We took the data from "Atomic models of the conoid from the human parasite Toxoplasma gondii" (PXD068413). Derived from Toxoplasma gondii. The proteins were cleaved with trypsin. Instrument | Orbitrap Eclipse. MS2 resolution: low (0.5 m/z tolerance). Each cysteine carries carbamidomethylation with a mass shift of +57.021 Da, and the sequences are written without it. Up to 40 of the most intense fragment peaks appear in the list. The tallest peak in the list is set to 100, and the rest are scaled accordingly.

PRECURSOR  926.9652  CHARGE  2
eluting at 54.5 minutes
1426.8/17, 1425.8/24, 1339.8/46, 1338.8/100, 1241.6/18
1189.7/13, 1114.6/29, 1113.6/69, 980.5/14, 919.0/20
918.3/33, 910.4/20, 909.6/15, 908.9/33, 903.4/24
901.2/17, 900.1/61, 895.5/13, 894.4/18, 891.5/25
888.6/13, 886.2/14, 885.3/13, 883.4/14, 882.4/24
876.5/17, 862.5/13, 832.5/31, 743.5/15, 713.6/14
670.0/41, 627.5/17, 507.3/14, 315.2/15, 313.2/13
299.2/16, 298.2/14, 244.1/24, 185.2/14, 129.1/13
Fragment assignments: y7+ 832.5 | y8+ 903.4 | y10+ 1113.6 | y12+ 1241.6 | y13+ 1338.8 | y13++ 670.0 | y14+ 1425.8 | y14++ 713.6 | y18++ 876.5 | b3+ 244.1 | b4+ 315.2 | y8-H2O+ 885.3 | precursor-H2O++ 918.3 | y10+ iso1 1114.6 | y13+ iso1 1339.8 | y14+ iso1 1426.8
Ranking:
- TAAALSPGAPLAPEAAECR 0.99
Monoisotopic mass: 1851.9149 Da | Precursor error: +0.5 ppm | Cleavages seen: 9 of 18 | Source protein: Pre-rRNA processing protein (TGME49_225125, S8GF05) | Organism: Toxoplasma gondii